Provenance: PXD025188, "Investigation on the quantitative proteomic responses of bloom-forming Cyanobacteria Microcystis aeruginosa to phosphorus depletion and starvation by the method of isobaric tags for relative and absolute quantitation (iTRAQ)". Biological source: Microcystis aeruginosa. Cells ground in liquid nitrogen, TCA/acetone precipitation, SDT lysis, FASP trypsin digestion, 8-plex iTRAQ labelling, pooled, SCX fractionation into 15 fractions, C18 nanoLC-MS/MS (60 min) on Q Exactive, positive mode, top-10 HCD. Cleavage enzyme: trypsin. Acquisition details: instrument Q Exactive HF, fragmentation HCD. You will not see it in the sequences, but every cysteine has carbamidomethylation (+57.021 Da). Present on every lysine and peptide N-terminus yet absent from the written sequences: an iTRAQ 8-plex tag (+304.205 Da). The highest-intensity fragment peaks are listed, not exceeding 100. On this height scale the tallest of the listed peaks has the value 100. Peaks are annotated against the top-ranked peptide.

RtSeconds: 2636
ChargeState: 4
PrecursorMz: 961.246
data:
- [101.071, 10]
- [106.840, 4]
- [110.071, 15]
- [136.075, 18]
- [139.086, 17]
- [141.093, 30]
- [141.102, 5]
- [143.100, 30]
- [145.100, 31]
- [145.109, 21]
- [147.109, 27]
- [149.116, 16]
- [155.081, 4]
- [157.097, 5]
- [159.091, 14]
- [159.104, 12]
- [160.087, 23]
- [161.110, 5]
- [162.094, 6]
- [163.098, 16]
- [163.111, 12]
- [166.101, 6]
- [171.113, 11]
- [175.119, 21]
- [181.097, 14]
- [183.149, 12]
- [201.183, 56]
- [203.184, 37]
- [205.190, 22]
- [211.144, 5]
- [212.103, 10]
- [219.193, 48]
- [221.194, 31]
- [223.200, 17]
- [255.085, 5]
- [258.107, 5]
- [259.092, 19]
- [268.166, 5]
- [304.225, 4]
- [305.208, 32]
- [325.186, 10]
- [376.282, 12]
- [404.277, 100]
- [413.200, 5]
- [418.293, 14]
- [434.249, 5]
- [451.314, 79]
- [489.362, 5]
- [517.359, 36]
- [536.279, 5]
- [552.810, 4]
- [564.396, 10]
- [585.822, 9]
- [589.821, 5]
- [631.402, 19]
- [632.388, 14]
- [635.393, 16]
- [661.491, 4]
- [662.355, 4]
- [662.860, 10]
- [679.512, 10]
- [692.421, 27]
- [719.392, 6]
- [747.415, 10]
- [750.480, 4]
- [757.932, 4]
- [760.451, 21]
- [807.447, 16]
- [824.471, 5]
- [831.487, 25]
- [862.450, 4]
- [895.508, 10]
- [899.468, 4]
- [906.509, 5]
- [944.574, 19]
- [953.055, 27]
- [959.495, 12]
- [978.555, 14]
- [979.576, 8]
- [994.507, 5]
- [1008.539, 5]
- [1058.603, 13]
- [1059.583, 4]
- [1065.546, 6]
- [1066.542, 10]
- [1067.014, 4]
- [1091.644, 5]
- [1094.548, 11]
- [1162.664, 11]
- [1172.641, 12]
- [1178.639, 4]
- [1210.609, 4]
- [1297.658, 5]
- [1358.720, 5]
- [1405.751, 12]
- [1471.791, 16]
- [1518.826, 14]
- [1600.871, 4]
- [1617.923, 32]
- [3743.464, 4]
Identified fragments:
m/z 451.314: y1
m/z 635.393: y3
m/z 692.421: y4
m/z 807.447: y5
m/z 906.509: y6
m/z 552.810: y8^2+
m/z 862.450: y14^2+
m/z 404.277: b1
m/z 517.359: b2
m/z 632.388: b3
m/z 747.415: b4
m/z 1008.539: b6
m/z 1065.546: b7
m/z 1178.639: b8
m/z 1094.548: b18-NH3^2+
m/z 1210.609: b20-NH3^2+
m/z 376.282: a1
m/z 489.362: a2
m/z 258.107: internal-AEG
m/z 413.200: internal-PTVD
m/z 101.071: imm. Q
m/z 110.071: imm. H
m/z 305.208: intact tag
m/z 1066.542: b7 iso1
Suggested sequence: VIN[Deamidated]DNFGLAEGLMTTVHSMTATQPTVDGPSK via the M+1 peak (very likely, 85%)
Modified residues: deamidation on N3
Molecular formula: C152[13C]14H270N42[15N]2O55S2
Calculated mass: 3839.9535 Da
Matched intensity: 30%
Bond coverage: 14 of 30
Taxon: Microcystis aeruginosa
Order not fixed by the main ion series: N5-F6, A9-H17, S18-Q23, P24-T25, P29-S30